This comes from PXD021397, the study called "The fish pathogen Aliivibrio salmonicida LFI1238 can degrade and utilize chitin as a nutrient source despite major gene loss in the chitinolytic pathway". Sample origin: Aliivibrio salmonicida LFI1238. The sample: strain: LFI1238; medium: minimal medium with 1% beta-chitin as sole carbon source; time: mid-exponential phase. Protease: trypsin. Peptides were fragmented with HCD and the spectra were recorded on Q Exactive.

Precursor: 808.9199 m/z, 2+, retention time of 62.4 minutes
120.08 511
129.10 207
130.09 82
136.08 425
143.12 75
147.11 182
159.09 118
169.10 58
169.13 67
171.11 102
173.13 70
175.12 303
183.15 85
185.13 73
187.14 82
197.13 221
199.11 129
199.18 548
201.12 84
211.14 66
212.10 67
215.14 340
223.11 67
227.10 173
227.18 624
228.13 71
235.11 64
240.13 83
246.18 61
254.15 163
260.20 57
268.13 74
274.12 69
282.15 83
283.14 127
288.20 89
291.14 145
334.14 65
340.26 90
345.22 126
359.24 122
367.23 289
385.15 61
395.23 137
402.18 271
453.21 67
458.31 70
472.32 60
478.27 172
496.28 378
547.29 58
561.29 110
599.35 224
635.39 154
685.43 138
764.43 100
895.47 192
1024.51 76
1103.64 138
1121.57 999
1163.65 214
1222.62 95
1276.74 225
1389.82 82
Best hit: [-17.0265]-QGIITPEMEYIAIR (high)
Modifications: cyclisation to pyroglutamate on the N-terminus; Formula: C73H117N17O22S; Calculated monoisotopic mass: 1615.8280 Da; Cleavages seen: 11 of 13; Source protein: Phosphomethylpyrimidine synthase (thiC, B6EGV1); Residues: 152-165; Taxon: Aliivibrio salmonicida; Measured neutral mass: 1615.825 Da
Annotated peaks: 175.12 is y1 +R, 288.20 is y2 +I, 359.24 is y3 +A, 472.32 is y4 +I, 635.39 is y5 +Y, 764.43 is y6 +E, 895.47 is y7 +M, 1024.51 is y8 +E, 1121.57 is y9 +P, 561.29 is y9++, 1222.62 is y10 +T, 282.15 is b3 +[-17.0265]-QGI, 395.23 is b4 +I, 496.28 is b5 +T, 478.27 is b5-H2O, 254.15 is a3, 367.23 is a4, 136.08 is Y immonium